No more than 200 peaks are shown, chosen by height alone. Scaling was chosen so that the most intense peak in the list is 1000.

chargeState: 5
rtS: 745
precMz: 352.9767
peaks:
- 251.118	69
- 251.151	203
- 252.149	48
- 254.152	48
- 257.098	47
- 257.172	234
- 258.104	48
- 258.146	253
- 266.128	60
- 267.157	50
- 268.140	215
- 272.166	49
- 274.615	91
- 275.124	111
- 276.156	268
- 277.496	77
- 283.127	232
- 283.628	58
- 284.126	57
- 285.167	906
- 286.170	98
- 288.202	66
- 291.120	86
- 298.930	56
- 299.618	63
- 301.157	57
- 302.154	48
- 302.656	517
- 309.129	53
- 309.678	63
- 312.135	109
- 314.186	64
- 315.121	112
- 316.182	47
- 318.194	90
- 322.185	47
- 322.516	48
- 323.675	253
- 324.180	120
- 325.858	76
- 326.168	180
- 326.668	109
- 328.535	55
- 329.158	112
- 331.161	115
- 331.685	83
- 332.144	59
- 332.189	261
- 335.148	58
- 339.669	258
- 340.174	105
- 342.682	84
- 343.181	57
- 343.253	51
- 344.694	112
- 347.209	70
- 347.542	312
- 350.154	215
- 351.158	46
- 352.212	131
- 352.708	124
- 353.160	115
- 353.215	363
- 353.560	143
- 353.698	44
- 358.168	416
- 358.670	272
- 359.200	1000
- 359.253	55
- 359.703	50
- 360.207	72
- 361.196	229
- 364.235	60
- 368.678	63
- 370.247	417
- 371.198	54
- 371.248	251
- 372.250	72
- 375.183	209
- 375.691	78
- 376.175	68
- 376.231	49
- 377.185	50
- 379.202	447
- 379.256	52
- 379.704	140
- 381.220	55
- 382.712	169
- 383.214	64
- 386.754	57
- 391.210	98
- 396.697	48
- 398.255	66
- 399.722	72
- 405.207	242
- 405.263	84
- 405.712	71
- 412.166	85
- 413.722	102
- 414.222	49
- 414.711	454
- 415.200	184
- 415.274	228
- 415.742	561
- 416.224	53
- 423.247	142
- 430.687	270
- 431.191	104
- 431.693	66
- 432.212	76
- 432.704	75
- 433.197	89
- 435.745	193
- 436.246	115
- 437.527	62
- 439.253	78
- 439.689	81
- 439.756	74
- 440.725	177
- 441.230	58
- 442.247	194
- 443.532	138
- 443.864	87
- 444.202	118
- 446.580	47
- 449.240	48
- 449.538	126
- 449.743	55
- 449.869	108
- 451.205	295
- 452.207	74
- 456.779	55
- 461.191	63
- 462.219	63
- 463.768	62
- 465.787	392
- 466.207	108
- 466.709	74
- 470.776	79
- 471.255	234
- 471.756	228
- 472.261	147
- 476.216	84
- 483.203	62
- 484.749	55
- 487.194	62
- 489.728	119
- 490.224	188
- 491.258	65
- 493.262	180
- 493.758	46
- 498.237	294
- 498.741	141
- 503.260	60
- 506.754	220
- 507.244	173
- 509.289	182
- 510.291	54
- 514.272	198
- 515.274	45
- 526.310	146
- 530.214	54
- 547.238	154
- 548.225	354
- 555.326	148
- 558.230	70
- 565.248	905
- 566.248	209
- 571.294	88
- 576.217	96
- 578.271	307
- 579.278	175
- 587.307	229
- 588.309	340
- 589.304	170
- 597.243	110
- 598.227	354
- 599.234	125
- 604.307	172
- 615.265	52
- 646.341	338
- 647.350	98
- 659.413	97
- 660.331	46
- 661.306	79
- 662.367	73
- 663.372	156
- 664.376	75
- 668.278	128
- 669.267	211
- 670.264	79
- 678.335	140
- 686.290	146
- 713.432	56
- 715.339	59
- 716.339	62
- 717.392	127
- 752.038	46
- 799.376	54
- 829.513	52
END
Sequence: RQLQHYADALNTHHG
Confidence in the match: confident
Close rivals: n/a
PTMs: none
Formula: C75H113N27O23
Calculated monoisotopic mass: 1759.8503 Da
Precursor error: -1.8 ppm
Intensity explained: 30%
Backbone bonds with an ion: 11 of 14
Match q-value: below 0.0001
From protein: Sigma 54 modulation protein (MXAN_0457, Q1DF46)
Organism: Myxococcus xanthus
Neutral mass: 1759.847 Da
Labelled peaks: 257.172 -> a2, 267.157 -> b2-H2O, 268.140 -> b2-NH3, 274.615 -> y5-NH3²⁺, 283.127 -> y5²⁺, 283.628 -> y5²⁺ 13C, 285.167 -> b2, 286.170 -> b2 13C, 323.675 -> b5-NH3²⁺, 324.180 -> b5-NH3²⁺ 13C, 331.161 -> y6-NH3²⁺, 332.144 -> y3-H2O, 332.189 -> b5²⁺, 339.669 -> y6²⁺, 350.154 -> y3, 351.158 -> y3 13C, 375.183 -> y7²⁺, 376.175 -> int. THH, 381.220 -> b3-NH3, 398.255 -> b3, 405.207 -> b6-NH3²⁺, 405.712 -> b6-NH3²⁺ 13C, 413.722 -> b6²⁺, 414.222 -> b6²⁺ 13C, 432.704 -> y8²⁺, 433.197 -> y4-H2O, 440.725 -> b7-NH3²⁺, 441.230 -> b7-NH3²⁺ 13C, 449.240 -> b7²⁺, 449.743 -> b7²⁺ 13C, 451.205 -> y4, 452.207 -> y4 13C, 487.194 -> int. HYAD, 498.237 -> b8-NH3²⁺, 498.741 -> b8-NH3²⁺ 13C, 506.754 -> b8²⁺, 509.289 -> b4-NH3, 510.291 -> b4-NH3 13C, 526.310 -> b4, 547.238 -> y5-H2O, 548.225 -> y5-NH3, 565.248 -> y5, 566.248 -> y5 13C, 646.341 -> b5-NH3, 647.350 -> b5-NH3 13C, 660.331 -> y6-H2O, 661.306 -> y6-NH3, 663.372 -> b5, 664.376 -> b5 13C, 678.335 -> y6

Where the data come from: The origin of the sample is Myxococcus xanthus DK 1622. Recorded for this sample: strain: DK1622 background; material: cells. Proteolysis: trypsin. Instrument used: Orbitrap Exploris 480. Fragmentation used: HCD.